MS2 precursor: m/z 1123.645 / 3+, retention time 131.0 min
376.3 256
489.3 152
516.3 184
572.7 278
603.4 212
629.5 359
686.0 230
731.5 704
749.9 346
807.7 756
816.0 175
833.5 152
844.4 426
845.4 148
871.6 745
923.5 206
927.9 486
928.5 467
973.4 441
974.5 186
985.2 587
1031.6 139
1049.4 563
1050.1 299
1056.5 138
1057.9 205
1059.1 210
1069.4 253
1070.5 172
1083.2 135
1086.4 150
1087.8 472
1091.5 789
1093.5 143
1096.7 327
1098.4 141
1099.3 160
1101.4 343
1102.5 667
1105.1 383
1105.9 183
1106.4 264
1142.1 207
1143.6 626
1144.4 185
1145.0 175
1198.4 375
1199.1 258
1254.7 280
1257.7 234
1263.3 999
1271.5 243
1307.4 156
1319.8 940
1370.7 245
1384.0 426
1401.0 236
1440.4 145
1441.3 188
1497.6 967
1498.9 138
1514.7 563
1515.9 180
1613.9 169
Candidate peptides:
* (tmt)-K(tmt)SEEVLLLQDQINEQGLEIQNLK(tmt) [99%]
PTMs: a TMT 6/10/11-plex tag on the N-terminus, a TMT 6/10/11-plex tag on K1 and a TMT 6/10/11-plex tag on K23; Molecular formula: C140[13C]12H257N34[15N]3O47; Calculated monoisotopic mass: 3367.9171 Da; Intensity explained: 64%; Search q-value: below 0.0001; Taxon: Mus musculus; Measured neutral mass: 3367.913 Da
Marked peaks: 376.3 is y1, 489.3 is y2, 516.3 is b5++, 572.7 is b6++ or y8++, 603.4 is y3, 629.5 is b7++, 686.0 is b8++, 731.5 is y4, 749.9 is b9++, 807.7 is b10++, 844.4 is y5, 845.4 is y5 M+1, 871.6 is b11++, 927.9 is b12++, 973.4 is y6, 974.5 is y6 M+1, 985.2 is b13++, 1031.6 is b5, 1049.4 is b14++, 1056.5 is y16++, 1142.1 is b16++, 1143.6 is y8, 1144.4 is y8 M+1, 1198.4 is b17++, 1257.7 is b7, 1263.3 is b18++, 1271.5 is y9, 1319.8 is b19++, 1370.7 is b8, 1384.0 is b20++, 1441.3 is b21++, 1497.6 is b22++, 1498.9 is b9, 1514.7 is y11, 1613.9 is b10

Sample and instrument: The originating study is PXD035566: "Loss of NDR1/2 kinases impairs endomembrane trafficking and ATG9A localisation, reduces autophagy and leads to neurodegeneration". The analysed material came from Mus musculus. Sample details: strain: C57BL/6J background; material: hippocampus; time: postnatal day 20; extract: total proteome (phospho-enrichment flow-through), high-pH reversed-phase fraction; tmt mix: 5 control and 5 Ndr1/2 double knockout hippocampi; fraction: high-pH fraction 4. The digesting enzyme was trypsin. Data were collected with CID fragmentation on Orbitrap Eclipse. Fragment tolerance: 0.5 m/z.